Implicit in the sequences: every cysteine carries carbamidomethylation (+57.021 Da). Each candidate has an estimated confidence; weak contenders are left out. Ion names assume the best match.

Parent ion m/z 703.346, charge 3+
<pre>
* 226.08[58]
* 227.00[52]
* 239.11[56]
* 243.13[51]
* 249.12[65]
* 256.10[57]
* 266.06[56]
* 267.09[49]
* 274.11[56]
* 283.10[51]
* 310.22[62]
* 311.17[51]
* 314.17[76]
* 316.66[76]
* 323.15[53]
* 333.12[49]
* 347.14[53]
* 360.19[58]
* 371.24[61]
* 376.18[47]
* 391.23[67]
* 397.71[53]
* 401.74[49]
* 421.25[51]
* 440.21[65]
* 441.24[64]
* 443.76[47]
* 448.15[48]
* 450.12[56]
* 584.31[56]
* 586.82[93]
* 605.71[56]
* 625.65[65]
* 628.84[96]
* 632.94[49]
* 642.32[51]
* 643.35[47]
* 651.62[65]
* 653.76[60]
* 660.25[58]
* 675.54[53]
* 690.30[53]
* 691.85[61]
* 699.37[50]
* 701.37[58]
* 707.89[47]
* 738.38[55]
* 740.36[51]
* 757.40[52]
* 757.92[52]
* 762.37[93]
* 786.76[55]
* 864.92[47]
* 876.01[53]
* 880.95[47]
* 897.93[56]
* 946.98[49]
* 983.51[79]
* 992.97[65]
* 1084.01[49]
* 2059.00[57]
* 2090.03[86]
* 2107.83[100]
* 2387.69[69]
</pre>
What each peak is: y4-NH3²⁺ 243.13, b3 333.12, b4 448.15, y10²⁺ 586.82, y11²⁺ 643.35, y12-NH3²⁺ 699.37, y12²⁺ 707.89, y13²⁺ 757.40, y6 762.37
Peptide matches:
- CATDFVELPSILMEHFAK (confidence 90%)
Calculated monoisotopic mass: 2107.0118 Da; Share of listed intensity explained: 14%; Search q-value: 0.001; Organism: Saccharomyces cerevisiae; Neutral mass: 2107.016 Da

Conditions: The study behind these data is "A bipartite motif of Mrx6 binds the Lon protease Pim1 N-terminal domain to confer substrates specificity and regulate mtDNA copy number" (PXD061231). The sample was sourced from Saccharomyces cerevisiae. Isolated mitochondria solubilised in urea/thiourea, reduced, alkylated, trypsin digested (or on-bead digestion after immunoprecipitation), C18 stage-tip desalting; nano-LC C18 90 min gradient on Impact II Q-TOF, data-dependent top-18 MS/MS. Experimental condition: material: mitochondria. Digestion protease: trypsin. Which instrument? impact II. Note that fragments of known charge are reported as if singly charged.